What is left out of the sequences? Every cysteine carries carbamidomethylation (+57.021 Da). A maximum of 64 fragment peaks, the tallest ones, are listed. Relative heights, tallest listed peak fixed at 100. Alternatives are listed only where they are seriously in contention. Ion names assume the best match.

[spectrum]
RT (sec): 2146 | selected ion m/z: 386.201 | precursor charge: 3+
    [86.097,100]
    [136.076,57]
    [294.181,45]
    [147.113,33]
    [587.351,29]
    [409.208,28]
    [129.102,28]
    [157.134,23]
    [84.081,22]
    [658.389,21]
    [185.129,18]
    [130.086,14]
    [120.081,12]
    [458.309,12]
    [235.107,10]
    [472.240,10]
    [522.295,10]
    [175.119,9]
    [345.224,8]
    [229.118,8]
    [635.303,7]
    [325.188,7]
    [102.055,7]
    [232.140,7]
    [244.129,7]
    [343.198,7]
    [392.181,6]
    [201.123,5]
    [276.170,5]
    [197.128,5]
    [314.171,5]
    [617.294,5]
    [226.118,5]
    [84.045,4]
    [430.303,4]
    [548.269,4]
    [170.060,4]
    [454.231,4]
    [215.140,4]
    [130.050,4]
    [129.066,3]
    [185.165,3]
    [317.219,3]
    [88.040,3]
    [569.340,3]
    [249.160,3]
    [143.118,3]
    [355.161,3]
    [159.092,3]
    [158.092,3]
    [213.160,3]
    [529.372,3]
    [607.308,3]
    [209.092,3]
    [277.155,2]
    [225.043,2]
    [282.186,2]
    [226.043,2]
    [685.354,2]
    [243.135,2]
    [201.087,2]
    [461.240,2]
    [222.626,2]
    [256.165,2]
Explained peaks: y1 +K = 147.113; y2 +F = 294.181; y3 +D = 409.208; y4 +I = 522.295; y5 +Y = 685.354; b2 +DK = 244.129; b3 +V = 343.198; b4 +E = 472.240; b5 +Y = 635.303; y1-H2O = 129.102; y1-NH3 = 130.086; y2-H2O = 276.170; y2-NH3 = 277.155; y3-NH3 = 392.181; b2-H2O = 226.118; b3-H2O = 325.188; b4-H2O = 454.231; b5-H2O = 617.294; a1 = 88.040; a5 = 607.308; internal VE-CO = 201.123; internal VE = 229.118; Imm-E-H2O = 84.045; Imm-K-NH3 = 84.081; Imm-L/I = 86.097; Imm-E = 102.055; Imm-F = 120.081; Imm-Y = 136.076
Suggested sequence: DKVEYIDFK (prob. 99%)
PTMs: none | Calculated monoisotopic mass: 1155.5812 Da | Share of listed intensity explained: 67% | From protein: Small ribosomal subunit protein bS18B (rpsR2, Q0RAR6) | Residues: 14-22

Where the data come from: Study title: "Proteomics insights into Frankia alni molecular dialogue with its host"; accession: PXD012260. Organism of origin: Frankia alni ACN14a. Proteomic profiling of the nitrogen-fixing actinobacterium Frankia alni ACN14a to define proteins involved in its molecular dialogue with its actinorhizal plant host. Experimental condition: strain: ACN14a. Proteins were cut into peptides with trypsin. MS instrument: Q Exactive.